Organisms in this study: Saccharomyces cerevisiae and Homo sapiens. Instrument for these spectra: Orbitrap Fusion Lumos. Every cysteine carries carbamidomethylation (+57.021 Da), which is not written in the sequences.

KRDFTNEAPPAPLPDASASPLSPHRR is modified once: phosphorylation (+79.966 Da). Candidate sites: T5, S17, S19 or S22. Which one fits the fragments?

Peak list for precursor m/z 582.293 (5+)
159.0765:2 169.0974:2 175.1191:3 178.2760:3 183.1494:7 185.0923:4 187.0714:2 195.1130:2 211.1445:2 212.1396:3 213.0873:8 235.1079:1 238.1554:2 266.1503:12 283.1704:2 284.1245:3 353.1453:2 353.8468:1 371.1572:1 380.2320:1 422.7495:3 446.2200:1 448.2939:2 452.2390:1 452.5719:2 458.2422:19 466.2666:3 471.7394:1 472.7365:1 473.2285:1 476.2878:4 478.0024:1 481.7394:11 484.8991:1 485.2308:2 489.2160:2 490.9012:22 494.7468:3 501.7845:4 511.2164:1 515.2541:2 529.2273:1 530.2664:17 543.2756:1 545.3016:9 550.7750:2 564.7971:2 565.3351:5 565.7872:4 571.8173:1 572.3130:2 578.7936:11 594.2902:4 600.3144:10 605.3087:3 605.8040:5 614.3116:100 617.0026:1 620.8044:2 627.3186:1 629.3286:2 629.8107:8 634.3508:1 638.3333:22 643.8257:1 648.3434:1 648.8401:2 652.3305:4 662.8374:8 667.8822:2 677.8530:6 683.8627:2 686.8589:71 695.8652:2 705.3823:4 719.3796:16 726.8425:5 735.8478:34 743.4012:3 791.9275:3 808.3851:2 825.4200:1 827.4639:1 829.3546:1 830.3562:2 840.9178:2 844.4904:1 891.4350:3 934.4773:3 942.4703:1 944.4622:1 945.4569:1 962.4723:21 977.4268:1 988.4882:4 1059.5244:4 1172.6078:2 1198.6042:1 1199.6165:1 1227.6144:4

The modification must be on S22, not on S19, to fit y7^2 at 471.7394 and y7 at 942.4703. y8^2 at 515.2541, y9^2 at 550.7750 and y7 at 942.4703 will fit S22 but will not fit S17. The observation of y13^3 at 490.9012, b11^2 at 614.3116 and y13^2 at 735.8478 is consistent with S22 and inconsistent with T5. The site turns out to be S22: KRDFTNEAPPAPLPDASASPLS[Phospho]PHRR.

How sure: fairly confident, 95%
Peak identities:
614.3116	b11^2
686.8589	y13-H3PO4^2
735.8478	y13^2
638.3333	y12-H3PO4^2
490.9012	y13^3
962.4723	b8
530.2664	b9^2
719.3796	b13^2
266.1503	int APP
481.7394	b8^2
578.7936	b10^2
545.3016	y10-H3PO4^2
629.8107	y11^2
662.8374	b12^2
213.0873	int PD
183.1494	int PL-CO
605.8040	b11-NH3^2
726.8425	y13-H2O^2
565.3351	y4
1227.6144	b11
501.7845	y9-H3PO4^2
476.2878	int PPAPL
185.0923	int SP
594.2902	y10^2
1059.5244	b9
175.1191	y1
284.1245	int PDA
743.4012	y14-H3PO4^2
466.2666	y8-H3PO4^2
422.7495	y7-H3PO4^2
891.4350	b7
934.4773	a8
791.9275	y15-H3PO4^2
605.3087	b11-H2O^2
283.1704	y4^2
195.1130	int PP
550.7750	y9^2
515.2541	y8^2
211.1445	int PL
187.0714	int DA
620.8044	y11-H2O^2
169.0974	int AP
840.9178	y15^2
159.0765	int AS
942.4703	y7
471.7394	y7^2
529.2273	int PDASAS
472.7365	b8-H2O^2
353.8468	b9^3
648.3434	b5
825.4200	b15^2
473.2285	b8-NH3^2
844.4904	y7-H3PO4
446.2200	b7^2
945.4569	b8-H2O isotope
1199.6165	a11
944.4622	b8-H2O
371.1572	int PDAS
634.3508	y5-H3PO4